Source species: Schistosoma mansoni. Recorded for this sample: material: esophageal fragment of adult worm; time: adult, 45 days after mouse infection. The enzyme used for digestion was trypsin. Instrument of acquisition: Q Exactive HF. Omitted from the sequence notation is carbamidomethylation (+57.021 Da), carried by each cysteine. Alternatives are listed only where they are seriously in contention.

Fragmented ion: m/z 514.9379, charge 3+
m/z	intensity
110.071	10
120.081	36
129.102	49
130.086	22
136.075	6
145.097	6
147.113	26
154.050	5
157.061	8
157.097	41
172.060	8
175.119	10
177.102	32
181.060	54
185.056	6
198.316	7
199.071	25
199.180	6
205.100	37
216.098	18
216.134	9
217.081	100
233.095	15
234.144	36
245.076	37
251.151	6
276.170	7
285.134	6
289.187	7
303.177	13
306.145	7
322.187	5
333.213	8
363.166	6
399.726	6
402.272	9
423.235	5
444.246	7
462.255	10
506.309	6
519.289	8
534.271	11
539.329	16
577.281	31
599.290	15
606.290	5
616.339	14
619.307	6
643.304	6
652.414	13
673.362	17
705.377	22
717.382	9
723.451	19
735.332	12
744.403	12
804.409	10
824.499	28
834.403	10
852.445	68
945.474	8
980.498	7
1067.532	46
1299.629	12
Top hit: FHASGVLSAGPSASVR (confidence 90%)
Modified residues: none | Elemental formula: C67H107N21O21 | Calculated mass: 1541.7950 Da | Matched intensity: 17% | Backbone bonds with an ion: 7 of 15 | From protein: Syntaxin binding protein-1,2,3, putative (A0A3Q0KP16) | Location: 573-588 | Taxon: Schistosoma mansoni | Measured neutral mass: 1541.792 Da
Interpreted peaks: y1 (175.119); y5 (519.289); y6 (616.339); y7 (673.362); y8 (744.403); b2 (285.134); b6 (599.290); b9-18 (852.445); imm(H) (110.071); imm(F) (120.081)
Likely co-fragmented peptide: DETMSQFKDEVSK [z=3] - y1 (147.113); y2 (234.144); b2 (245.076); y3 (333.213); y4 (462.255); y5 (577.281); y6 (705.377); y8 (980.498); y9 (1067.532); y11 (1299.629)